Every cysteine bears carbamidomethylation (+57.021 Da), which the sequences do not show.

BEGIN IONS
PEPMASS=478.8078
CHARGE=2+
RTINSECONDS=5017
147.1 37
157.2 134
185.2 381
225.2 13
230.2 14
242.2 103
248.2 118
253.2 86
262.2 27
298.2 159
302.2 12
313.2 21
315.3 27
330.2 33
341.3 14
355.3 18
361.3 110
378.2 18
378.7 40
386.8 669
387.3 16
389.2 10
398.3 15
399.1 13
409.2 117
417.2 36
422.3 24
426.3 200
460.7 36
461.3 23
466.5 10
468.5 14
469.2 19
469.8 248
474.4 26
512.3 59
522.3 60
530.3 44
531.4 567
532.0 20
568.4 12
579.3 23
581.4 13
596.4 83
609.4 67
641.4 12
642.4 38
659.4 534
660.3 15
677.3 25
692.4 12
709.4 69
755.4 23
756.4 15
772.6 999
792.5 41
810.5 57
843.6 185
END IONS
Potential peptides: {"LALQGLLTK": "firm, 99%"}
Mods: none | Theoretical neutral mass: 955.6066 Da | Matched intensity: 84% | Cleavages seen: 8 of 8 | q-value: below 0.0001 | Protein match: acetyl-CoA C-acyltransferase (AB1Y20_008943, A0AB34K0Q0) | Measured neutral mass: 955.601 Da | Stretches of unproven order: none
Peak identities: 147.1 -> y1 | 157.2 -> a2 | 185.2 -> b2 | 248.2 -> y2 | 298.2 -> b3 | 330.2 -> y6^2+ | 361.3 -> y3 | 386.8 -> y7^2+ | 409.2 -> b4-NH3 | 422.3 -> y8^2+ | 426.3 -> b4 | 469.8 -> p-H2O^2+ | 474.4 -> y4 | 531.4 -> y5 | 579.3 -> b6-NH3 | 596.4 -> b6 | 642.4 -> y6-NH3 | 659.4 -> y6 | 660.3 -> y6 M+1 | 709.4 -> b7 | 755.4 -> y7-NH3 | 772.6 -> y7 | 792.5 -> b8-H2O | 810.5 -> b8 | 843.6 -> y8

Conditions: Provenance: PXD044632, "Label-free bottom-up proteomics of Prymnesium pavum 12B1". Sample: Prymnesium parvum. Sample conditions: strain: 12B1; material: lyophilized cell pellet; extract: tryptic peptides (urea/SDS lysate). enzyme=trypsin. Fragmentation was carried out by CID, with Orbitrap Fusion as the instrument. Fragment m/z values are accurate only to about 0.5.